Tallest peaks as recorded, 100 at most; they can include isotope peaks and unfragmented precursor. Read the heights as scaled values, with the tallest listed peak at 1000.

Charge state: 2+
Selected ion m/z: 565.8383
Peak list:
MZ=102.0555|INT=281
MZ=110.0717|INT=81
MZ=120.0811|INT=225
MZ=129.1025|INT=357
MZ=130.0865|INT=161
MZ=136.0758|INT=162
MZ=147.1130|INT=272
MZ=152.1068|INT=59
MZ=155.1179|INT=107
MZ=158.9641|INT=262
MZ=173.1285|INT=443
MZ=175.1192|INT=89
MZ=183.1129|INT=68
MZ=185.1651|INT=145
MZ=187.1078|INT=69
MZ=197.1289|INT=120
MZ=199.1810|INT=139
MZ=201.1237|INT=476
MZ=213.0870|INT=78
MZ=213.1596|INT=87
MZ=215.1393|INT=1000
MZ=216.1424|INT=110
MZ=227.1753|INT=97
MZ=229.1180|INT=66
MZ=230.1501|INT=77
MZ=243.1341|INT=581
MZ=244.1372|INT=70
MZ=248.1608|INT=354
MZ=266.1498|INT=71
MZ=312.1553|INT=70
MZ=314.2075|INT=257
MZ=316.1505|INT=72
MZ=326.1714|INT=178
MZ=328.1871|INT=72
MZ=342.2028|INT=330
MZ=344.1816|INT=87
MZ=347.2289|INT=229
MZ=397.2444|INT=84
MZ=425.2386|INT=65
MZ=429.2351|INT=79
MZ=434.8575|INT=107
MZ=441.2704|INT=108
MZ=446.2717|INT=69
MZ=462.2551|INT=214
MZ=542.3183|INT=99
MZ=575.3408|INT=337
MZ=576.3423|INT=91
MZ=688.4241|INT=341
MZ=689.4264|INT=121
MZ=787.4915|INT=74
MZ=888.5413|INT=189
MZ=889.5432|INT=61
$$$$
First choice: LETVILDVTK
ID confidence: near certain
PTMs: none
Theoretical neutral mass: 1129.6594 Da
Error: +2.3 ppm
Explained intensity: 81%
Bond coverage: 8 of 9
Neutral mass: 1129.662 Da
Assignments: 147.11: y(1); 248.16: y(2); 347.23: y(3); 462.26: y(4); 575.34: y(5); 688.42: y(6); 787.49: y(7); 888.54: y(8); 243.13: b(2); 344.18: b(3); 129.10: y(1)-H2O; 130.09: y(1)-NH3; 230.15: y(2)-H2O; 326.17: b(3)-H2O; 425.24: b(4)-H2O; 215.14: a(2); 173.13: int TV-CO; 183.11: int TV-H2O; 185.17: int VI-CO; 199.18: int IL-CO; 201.12: int TV; 213.16: int VI; 227.18: int IL; 229.12: int LD; 314.21: int TVI; 316.15: int DVT; 328.19: int LDV; 342.20: int ILD; 429.24: int LDVT; 441.27: int VILD; 102.06: Imm-E; 216.14: a(2) isotope; 244.14: b(2) isotope; 576.34: y(5) isotope; 689.43: y(6) isotope; 889.54: y(8) isotope

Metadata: organism=Rattus norvegicus. Sample conditions: method: nanoLC-MS/MS, data-dependent acquisition, label-free. For digestion, trypsin was used.